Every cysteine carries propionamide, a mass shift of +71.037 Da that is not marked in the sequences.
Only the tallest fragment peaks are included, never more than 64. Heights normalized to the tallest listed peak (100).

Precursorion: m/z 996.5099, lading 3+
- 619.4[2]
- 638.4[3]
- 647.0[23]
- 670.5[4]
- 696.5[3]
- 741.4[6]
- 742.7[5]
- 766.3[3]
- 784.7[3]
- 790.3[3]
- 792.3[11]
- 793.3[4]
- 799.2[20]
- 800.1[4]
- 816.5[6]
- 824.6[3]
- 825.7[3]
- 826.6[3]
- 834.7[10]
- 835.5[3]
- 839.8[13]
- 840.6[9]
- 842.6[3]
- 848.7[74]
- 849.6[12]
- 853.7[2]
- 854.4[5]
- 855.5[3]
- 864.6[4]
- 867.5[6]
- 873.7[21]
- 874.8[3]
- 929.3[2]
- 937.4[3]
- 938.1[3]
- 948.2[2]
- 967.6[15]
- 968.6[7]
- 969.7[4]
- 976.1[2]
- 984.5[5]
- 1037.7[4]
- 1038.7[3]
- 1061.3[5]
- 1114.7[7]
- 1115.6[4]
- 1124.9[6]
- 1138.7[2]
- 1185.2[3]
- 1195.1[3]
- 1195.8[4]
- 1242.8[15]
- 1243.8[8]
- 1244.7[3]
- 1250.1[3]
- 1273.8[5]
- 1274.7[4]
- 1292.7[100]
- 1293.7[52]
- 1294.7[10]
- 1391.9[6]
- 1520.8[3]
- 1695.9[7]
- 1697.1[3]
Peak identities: 619.4 (y5), 867.5 (y7), 1037.7 (y9), 1138.7 (y10), 1292.7 (y12), 647.0 (y12++), 1391.9 (y13), 696.5 (y13++), 1520.8 (y14), 873.7 (y16++), 741.4 (b7), 854.4 (b8), 967.6 (b9), 1114.7 (b10), 1242.8 (b11), 670.5 (b12++), 799.2 (b14++), 1695.9 (b15), 848.7 (b15++), 976.1 (b18++), 1061.3 (b20++), 1185.2 (b22++), 839.8 (b15-H2O++ or b15-NH3++), 855.5 (b8 iso1), 968.6 (b9 iso1), 1038.7 (y9 iso1), 1115.6 (b10 iso1), 1243.8 (b11 iso1), 1293.7 (y12 iso1), 1697.1 (b15 iso1)
Proposed sequence: GQYGHVVLIM(ox)QPQEVPGTGITFEETLK (prob. 99%)
Modified residues: oxidation on M10; Molecular formula: C134H211N33O42S; Calculated monoisotopic mass: 2986.5110 Da; Error: -1.0 ppm; Share of listed intensity explained: 74%; Order not shown by the fragments: G1-V7, P16-G17, G19-I20, T21-F22, E23-K27

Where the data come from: Recorded for this sample: run type: fraction series; organism: Methanosaeta and Candidatus Velamenicoccus archaeovorus (enrichment culture); material: cells; medium: methanogenic medium with limonene as carbon source; extract: 10 000 S pellet (10kS cells); fraction: gel slice 04. Cleavage enzyme: trypsin. Fragmentation by CID; spectra measured on LTQ Orbitrap Velos. Fragments were measured at unit resolution, so match them within 0.5 m/z.